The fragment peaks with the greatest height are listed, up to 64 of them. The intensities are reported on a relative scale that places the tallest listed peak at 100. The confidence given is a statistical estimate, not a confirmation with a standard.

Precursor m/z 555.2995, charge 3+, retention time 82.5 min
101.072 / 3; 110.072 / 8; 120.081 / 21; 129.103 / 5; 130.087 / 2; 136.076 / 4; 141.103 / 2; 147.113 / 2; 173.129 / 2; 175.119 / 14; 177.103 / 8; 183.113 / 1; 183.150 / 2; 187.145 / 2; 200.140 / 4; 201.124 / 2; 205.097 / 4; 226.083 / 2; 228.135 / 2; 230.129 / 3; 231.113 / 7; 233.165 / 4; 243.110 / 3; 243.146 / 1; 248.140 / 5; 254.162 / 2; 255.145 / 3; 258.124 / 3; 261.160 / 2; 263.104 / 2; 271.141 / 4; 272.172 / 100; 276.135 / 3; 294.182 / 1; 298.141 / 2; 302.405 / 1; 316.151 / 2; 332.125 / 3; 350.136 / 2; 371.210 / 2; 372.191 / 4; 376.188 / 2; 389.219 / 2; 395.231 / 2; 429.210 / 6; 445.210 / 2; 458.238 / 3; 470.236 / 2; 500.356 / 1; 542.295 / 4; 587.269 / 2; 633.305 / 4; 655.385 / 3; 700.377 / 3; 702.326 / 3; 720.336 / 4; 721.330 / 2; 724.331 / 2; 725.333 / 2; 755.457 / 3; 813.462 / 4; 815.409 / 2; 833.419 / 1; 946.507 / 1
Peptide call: QFLFDSILK(gg)ADPR, 0.99
Molecular formula: C76H118N20O22
Mass error: +2.2 ppm
Matched intensity: 70%
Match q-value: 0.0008
Protein match: Transcription elongation factor, mitochondrial (TEFM, Q96QE5)
Species: Homo sapiens
Assignments: y1 (175.119), y2 (272.172), y4 (458.238), y5 (700.377), y6 (813.462), b2 (276.135), b3 (389.219), y2-H2O (254.162), y2-NH3 (255.145), b2-H2O (258.124), b3-H2O (371.210), b3-NH3 (372.191), b5-H2O (633.305), b6-H2O (720.336), b7-H2O (833.419), b8-H2O (946.507), a1 (101.072), a2 (248.140), internal SI-CO (173.129), internal SI-H2O (183.113), internal SI (201.124), internal FL-CO (233.165), internal FL (261.160), internal FD (263.104), internal DSI-H2O (298.141), internal DSI (316.151), internal FDS-H2O (332.125), internal FDS (350.136), internal LFD (376.188), internal K(gg)AD (429.210), internal LK(gg)AD (542.295), imm(F) (120.081)

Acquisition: The sample was prepared from Homo sapiens. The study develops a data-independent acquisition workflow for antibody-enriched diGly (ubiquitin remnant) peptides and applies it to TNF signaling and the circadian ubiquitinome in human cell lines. Sample details: strain: U2OS; material: cells; treatment: MG132 (proteasome inhibitor); dose: 10 µM; time: 4 h; medium: DMEM with 10% fetal bovine serum; extract: diGly (K-ε-GG) antibody enrichment; fraction: pool P2. Proteolytic enzyme: trypsin. Mass spectrometer: Q Exactive. Fragmentation method: HCD.